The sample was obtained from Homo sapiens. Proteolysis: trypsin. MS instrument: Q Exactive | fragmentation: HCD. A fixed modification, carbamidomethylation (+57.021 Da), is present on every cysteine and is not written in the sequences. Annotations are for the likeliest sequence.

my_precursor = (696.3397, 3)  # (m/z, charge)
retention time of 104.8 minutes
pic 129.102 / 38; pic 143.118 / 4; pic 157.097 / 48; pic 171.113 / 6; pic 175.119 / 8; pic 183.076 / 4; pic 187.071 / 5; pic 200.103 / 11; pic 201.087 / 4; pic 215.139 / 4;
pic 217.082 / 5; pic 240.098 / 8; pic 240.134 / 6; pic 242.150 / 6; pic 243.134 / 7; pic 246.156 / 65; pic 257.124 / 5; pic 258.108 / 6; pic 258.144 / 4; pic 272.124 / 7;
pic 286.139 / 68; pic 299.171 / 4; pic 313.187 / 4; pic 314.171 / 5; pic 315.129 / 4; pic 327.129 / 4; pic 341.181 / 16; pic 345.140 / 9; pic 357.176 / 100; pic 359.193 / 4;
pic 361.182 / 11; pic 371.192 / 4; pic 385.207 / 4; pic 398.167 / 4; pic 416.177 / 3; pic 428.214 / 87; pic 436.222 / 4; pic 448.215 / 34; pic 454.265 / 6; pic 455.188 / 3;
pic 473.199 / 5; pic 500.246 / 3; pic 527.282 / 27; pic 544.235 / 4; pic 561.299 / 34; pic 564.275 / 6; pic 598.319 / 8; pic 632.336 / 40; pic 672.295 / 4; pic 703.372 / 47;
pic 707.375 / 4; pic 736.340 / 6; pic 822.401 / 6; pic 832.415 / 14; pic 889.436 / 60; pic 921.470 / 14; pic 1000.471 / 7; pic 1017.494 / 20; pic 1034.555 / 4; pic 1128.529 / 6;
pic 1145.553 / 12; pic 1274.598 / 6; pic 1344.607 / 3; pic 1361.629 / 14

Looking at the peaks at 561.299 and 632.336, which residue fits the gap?
The spacing comes out at 71.037. That corresponds to alanine (A), residue mass 71.037.

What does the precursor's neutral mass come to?
2085.997 Da, i.e. (m/z − 1.00728) × 3.

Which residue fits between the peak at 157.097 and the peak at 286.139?
The match is glutamate (E): gap 129.042, residue mass 129.043.

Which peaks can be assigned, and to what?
[(175.119, "y1"), (246.156, "y2"), (361.182, "y3"), (448.215, "y4"), (561.299, "y5"), (632.336, "y6"), (703.372, "y7"), (832.415, "y8"), (889.436, "y9"), (1017.494, "y10"), (1145.553, "y11"), (1274.598, "y12"), (1361.629, "y13"), (157.097, "b1"), (286.139, "b2"), (357.176, "b3"), (428.214, "b4"), (527.282, "b5"), (598.319, "b6"), (1000.471, "y10-NH3"), (500.246, "y10-H2O^2"), (1128.529, "y11-NH3"), (564.275, "y11-H2O^2"), (1344.607, "y13-NH3"), (736.340, "y14-H2O^2"), (129.102, "a1"), (258.144, "a2"), (143.118, "internal AV-CO"), (171.113, "internal AV"), (183.076, "internal EA-H2O"), (187.071, "internal GE"), (200.103, "internal AQ"), (201.087, "internal EA"), (217.082, "internal SE"), (240.098, "internal EQ-H2O"), (242.150, "internal AAV"), (257.124, "internal QQ"), (258.108, "internal EQ"), (272.124, "internal EAA"), (299.171, "internal VAQ"), (313.187, "internal AAVA"), (315.129, "internal QGE"), (327.129, "internal QSE-H2O"), (345.140, "internal QSE"), (371.192, "internal EAAV"), (385.207, "internal EAAL"), (416.177, "internal AQSE"), (473.199, "internal QSEQ")]

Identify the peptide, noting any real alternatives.
(carb)-LEAAVAQSEQQGEAALSDAR, probability 90%